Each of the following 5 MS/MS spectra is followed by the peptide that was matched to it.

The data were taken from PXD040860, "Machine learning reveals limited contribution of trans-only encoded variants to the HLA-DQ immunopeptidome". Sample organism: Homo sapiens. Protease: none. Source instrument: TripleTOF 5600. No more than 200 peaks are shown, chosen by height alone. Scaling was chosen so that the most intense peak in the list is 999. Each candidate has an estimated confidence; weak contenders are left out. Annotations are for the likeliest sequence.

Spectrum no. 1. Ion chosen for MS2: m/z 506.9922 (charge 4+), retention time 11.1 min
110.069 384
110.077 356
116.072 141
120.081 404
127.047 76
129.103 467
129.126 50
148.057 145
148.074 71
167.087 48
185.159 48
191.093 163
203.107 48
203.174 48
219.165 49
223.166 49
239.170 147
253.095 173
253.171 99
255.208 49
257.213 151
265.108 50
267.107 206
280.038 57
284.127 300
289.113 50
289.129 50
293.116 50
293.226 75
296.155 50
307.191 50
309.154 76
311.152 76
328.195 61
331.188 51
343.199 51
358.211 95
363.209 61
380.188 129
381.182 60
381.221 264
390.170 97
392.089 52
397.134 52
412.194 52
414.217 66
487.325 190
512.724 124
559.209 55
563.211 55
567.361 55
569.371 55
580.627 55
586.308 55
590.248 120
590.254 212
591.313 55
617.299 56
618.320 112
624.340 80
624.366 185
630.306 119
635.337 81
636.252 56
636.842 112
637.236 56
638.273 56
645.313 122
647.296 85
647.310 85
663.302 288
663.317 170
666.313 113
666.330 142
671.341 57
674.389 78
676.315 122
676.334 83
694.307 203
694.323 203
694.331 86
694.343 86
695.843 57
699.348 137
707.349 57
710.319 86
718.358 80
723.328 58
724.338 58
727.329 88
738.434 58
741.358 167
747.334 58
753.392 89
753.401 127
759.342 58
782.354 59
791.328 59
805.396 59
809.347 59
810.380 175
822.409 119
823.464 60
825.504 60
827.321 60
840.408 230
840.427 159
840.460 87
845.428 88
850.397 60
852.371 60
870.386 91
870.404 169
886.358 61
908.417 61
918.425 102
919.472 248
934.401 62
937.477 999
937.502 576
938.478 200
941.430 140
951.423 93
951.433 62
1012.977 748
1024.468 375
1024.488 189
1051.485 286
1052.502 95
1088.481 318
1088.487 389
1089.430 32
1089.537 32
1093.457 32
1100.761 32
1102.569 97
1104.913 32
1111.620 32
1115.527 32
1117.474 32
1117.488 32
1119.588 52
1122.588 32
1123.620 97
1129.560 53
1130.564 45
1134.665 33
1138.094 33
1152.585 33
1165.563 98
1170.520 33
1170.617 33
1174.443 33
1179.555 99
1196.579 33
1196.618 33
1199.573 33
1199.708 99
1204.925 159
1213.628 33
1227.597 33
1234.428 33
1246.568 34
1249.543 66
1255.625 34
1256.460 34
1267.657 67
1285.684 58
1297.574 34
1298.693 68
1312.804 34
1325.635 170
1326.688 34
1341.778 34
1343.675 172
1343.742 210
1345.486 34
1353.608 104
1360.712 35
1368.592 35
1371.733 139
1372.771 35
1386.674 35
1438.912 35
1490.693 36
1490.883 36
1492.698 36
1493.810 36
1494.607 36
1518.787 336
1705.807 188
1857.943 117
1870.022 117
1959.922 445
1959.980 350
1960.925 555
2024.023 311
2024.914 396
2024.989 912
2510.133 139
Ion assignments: 937.477 [y8]; 1012.977 [parent(2+)]; 129.103 [y1-18]; 120.081 [immonium F]; 110.069 [immonium H]; 1088.481 [b9]; 284.127 [b3-64]; 381.221 [y3]; 919.472 [y8-18]; 938.478 [y8 13C]; 810.380 [b7-64]; 840.427 [y7]; 590.248 [b5]; 822.409 [y7-18]; 1052.502 [y9]; 753.392 [y6]; 718.358 [y12(2+)]; 624.340 [y5]
Peptide: M[Oxidation]AEIEHFVDPSEKDHPK - 0.90

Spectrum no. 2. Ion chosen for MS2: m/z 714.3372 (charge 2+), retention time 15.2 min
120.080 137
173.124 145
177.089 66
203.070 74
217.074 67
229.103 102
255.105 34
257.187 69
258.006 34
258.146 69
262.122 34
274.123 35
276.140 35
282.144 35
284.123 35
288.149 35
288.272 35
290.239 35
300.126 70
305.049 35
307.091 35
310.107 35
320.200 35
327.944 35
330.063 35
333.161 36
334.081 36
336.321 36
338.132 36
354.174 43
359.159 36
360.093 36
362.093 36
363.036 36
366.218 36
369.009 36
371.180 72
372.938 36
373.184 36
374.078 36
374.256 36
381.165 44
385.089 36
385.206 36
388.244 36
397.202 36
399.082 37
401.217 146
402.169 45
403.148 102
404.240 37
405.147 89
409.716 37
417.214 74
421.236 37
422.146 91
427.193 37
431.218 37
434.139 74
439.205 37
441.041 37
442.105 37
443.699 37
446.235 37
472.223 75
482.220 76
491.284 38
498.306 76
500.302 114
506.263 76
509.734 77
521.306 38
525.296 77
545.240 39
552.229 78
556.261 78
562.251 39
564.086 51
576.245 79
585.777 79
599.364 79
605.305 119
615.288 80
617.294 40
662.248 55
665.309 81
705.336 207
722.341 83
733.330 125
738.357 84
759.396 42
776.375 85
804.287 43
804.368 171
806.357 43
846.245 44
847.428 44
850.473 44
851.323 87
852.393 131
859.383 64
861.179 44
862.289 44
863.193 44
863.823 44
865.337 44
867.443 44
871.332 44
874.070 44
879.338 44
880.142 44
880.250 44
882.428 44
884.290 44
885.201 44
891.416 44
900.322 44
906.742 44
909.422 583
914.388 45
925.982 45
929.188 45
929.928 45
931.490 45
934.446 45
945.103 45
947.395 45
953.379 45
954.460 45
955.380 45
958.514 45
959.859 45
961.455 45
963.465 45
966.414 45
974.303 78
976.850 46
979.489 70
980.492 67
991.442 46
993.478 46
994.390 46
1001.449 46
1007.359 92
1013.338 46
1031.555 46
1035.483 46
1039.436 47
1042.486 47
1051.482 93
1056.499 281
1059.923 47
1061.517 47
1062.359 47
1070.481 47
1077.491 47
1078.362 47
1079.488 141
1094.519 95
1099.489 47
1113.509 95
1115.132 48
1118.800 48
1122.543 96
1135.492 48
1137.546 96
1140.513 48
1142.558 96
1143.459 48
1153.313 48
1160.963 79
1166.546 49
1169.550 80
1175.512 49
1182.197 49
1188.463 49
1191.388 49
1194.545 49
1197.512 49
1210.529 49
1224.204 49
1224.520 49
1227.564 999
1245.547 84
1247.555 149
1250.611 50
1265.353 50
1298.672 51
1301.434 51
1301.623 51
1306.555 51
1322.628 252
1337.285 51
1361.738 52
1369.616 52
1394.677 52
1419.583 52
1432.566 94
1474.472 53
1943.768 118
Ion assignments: 1227.564 [y15]; 909.422 [y11]; 1056.499 [y12]; 1322.628 [b16]; 705.336 [parent-18(2+)]; 120.080 [immonium F]; 852.393 [y10]; 1137.546 [b13]; 1113.509 [y13]; 738.357 [y8]; 615.288 [b8-18]; 585.777 [y14(2+)]; 258.146 [b3]; 177.089 [y2]; 1210.529 [y15-17]; 1194.545 [b14]; 891.416 [y11-18]; 354.174 [b5-18]; 617.294 [b15-18(2+)]; 262.122 [internal GGF]
Peptide: SLGGGFGGGSRGFGGAS - 0.99

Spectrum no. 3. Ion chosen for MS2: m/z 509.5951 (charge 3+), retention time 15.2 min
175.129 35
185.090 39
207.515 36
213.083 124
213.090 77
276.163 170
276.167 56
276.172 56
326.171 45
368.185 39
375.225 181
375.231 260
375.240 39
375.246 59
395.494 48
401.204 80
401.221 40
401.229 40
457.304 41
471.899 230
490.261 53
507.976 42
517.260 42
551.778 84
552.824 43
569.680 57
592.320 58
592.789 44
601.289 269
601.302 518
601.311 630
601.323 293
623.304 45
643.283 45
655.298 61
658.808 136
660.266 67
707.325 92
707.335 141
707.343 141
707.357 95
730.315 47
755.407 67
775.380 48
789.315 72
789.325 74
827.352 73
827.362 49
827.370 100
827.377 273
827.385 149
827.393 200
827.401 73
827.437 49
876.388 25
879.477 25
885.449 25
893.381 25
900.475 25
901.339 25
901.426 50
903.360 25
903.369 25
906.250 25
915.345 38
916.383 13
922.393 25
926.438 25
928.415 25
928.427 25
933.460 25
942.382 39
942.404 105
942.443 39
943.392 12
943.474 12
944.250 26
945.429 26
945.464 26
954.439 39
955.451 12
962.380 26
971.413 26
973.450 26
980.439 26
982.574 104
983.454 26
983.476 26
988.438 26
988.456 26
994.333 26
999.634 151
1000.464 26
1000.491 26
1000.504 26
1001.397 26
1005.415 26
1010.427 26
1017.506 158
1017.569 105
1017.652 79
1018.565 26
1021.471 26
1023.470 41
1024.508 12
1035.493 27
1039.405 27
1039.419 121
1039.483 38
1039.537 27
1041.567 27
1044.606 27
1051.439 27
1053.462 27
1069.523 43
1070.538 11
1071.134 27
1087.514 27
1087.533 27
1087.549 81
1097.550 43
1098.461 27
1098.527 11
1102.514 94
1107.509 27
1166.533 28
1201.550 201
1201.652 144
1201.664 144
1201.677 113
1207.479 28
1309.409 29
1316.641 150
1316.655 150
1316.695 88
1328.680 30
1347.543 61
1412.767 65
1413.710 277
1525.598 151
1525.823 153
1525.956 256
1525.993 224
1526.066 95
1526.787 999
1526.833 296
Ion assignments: 601.311 [y10(2+)]; 1413.710 [y12]; 375.231 [y3]; 471.899 [y12(3+)]; 1017.506 [y8]; 1316.641 [y11]; 707.343 [y12(2+)]; 658.808 [y11(2+)]; 401.204 [y10(3+)]; 490.261 [y4]; 326.171 [b3]; 592.789 [y10-17(2+)]; 1087.533 [y9-17]; 1000.491 [y8-17]; 943.474 [y7-17]
Peptide: LPDPSGQWRDTRV - 0.99

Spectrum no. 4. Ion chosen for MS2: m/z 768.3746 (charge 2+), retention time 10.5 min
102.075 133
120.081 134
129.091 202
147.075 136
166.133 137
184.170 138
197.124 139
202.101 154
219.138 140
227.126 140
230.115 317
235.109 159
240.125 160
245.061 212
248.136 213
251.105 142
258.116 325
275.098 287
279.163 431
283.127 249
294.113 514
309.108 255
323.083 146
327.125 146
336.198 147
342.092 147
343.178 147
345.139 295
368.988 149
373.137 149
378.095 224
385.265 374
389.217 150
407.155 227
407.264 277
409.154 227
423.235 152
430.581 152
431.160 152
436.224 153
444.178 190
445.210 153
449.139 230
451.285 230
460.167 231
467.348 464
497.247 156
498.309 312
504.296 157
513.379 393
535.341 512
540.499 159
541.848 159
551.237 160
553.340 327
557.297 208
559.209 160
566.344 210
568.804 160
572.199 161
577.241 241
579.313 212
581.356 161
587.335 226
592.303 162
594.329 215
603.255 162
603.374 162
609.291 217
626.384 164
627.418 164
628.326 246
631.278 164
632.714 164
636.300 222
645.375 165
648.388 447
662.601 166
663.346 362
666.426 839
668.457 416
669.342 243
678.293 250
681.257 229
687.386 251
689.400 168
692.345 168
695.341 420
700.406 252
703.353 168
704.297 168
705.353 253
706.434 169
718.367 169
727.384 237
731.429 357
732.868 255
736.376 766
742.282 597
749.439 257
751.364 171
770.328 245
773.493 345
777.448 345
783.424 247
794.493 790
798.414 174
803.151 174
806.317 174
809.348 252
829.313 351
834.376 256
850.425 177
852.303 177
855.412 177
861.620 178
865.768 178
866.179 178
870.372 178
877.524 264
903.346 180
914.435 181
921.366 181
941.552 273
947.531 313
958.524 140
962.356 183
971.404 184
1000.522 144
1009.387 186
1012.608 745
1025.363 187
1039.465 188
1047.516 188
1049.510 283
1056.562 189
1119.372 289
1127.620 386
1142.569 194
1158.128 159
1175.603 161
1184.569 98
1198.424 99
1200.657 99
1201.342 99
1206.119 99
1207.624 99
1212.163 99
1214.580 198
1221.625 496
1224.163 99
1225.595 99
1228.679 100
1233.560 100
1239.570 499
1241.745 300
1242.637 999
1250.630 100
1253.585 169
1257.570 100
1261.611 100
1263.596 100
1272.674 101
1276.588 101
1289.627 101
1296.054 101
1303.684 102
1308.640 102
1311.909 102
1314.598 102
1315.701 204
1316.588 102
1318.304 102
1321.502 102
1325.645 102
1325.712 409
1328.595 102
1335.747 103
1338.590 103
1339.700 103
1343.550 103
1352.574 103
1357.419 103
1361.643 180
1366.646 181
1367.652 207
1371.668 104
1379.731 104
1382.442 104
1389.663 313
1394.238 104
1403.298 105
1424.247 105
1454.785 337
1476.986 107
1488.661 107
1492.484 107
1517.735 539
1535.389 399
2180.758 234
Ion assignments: 1242.637 [b11]; 666.426 [b6]; 794.493 [b7]; 736.376 [parent-64(2+)]; 1012.608 [b9]; 742.282 [y6]; 294.113 [y2]; 535.341 [b5-18]; 1239.570 [y10]; 695.341 [b12(2+)]; 1127.620 [b10]; 777.448 [b7-17]; 553.340 [b5]; 230.115 [y2-64]; 1389.663 [b12]; 345.139 [y3-64]; 941.552 [b8]; 732.868 [y12(2+)]; 460.167 [y4-64]; 378.095 [internal DDM[Oxidation]]; 1367.652 [y11]; 852.303 [y7-18]; 389.217 [internal IQF]; 147.075 [y1]; 120.081 [immonium F]; 1371.668 [b12-18]; 1225.595 [b11-17]
Peptide: APKKQIQFADDM[Oxidation]Q - 0.99

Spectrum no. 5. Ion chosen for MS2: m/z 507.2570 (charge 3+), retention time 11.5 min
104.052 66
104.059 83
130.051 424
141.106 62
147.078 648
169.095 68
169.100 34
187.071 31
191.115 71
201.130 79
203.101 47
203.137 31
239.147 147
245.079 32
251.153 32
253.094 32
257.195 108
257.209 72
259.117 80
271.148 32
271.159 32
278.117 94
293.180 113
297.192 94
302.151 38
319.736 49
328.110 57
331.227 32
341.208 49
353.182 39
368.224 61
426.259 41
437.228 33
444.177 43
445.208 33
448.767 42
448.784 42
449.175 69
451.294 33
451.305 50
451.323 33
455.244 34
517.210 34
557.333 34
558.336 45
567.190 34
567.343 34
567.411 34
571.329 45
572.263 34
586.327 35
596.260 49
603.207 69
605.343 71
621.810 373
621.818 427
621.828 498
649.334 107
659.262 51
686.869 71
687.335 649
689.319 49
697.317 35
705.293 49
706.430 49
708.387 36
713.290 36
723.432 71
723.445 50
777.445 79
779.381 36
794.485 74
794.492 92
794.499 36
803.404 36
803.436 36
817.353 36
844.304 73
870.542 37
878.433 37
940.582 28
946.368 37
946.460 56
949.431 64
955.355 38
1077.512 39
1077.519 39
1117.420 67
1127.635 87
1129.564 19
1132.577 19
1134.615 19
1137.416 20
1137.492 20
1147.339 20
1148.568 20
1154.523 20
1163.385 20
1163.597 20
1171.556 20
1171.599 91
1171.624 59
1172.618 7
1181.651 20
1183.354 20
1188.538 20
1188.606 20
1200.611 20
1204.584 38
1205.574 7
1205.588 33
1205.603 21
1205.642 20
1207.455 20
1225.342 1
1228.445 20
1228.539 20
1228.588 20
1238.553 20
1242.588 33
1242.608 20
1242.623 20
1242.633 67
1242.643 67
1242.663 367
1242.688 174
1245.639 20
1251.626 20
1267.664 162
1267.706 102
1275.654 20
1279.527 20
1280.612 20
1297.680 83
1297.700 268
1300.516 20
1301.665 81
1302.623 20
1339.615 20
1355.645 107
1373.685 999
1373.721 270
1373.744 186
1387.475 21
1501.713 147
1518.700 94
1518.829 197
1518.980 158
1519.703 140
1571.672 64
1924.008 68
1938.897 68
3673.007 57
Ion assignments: 1373.685 [b12]; 687.335 [b12(2+)]; 147.078 [y1]; 621.828 [b11(2+)]; 130.051 [y1-17]; 278.117 [y2]; 297.192 [b3]; 1127.635 [b10]; 794.485 [b7]; 169.095 [b2]; 1242.643 [b11]; 104.052 [immonium M]; 723.445 [internal PKKQIQ]
Peptide: APKKQIQFADDMQ - 0.90